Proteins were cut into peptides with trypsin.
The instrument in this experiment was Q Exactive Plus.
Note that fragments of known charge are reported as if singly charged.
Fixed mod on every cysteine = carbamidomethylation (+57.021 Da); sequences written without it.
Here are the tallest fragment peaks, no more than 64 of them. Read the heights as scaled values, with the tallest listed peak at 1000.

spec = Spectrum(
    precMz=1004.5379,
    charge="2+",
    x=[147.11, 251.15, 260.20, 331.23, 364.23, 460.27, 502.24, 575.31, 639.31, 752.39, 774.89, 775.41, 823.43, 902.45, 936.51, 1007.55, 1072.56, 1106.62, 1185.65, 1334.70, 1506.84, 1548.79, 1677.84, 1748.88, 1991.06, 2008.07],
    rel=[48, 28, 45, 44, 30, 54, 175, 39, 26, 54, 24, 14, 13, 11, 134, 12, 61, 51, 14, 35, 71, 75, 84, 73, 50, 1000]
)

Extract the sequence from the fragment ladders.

The precursor sits at m/z 1004.5379 with charge 2+, so the neutral mass is 2007.061 Da.

Starting from water plus a proton (19.018), the y series reads from the C-terminus:
y1 147.11: +128.09 = K
y2 260.20: +113.09 = L/I
y3 331.23: +71.03 = A
y4 460.27: +129.04 = E
y5 575.31: +115.04 = D
y? 902.45: +327.14 = a gap, left open
y? 1072.56: +170.11 = a gap, perhaps A + V, or G + L/I
y? 1185.65: +113.09 = L/I
y? 1506.84: +321.19 = a gap, left open
Between the last y ion and the whole peptide (MH+): 501.23 = a gap, left open

Take a proton (1.007) as the start and read the b series from the N-terminus:
b? 502.24: +501.23 = a gap, left open
b? 639.31: +137.07 = H
b? 752.39: +113.08 = L/I
b? 823.43: +71.04 = A
b? 936.51: +113.08 = L/I
b? 1007.55: +71.04 = A
b? 1106.62: +99.07 = V
b? 1334.70: +228.08 = a gap, perhaps M + P, or N + N
b? 1548.79: +214.09 = a gap, perhaps D + V
b? 1677.84: +129.05 = E
b? 1748.88: +71.04 = A
From the final b ion to the full peptide (MH+, water subtracted): 241.18 = a gap, perhaps K + L/I

b 1334.70 plus y 575.31 differs from the neutral mass plus two protons by 99.07 = V

Result: [501.23 Da]HLALAV[228.08 Da]VDEALK, incomplete where a mass is shown. I and L are not distinguished.

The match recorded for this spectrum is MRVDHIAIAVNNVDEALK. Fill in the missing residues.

501.23: MRVD, 501.237 by calculation
228.08: NN, 228.086 by calculation
The peptide's calculated mass is 2007.057 Da.

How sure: 99%
Explained peaks:
147.11 y1
260.20 y2
331.23 y3
460.27 y4
575.31 y5
902.45 y8
1072.56 y10
1185.65 y11
1506.84 y14
502.24 b4
639.31 b5
752.39 b6
823.43 b7
936.51 b8
1007.55 b9
1106.62 b10
1334.70 b12
1548.79 b14
774.89 b14++
1677.84 b15
1748.88 b16
2008.07 parent
251.15 int(HI)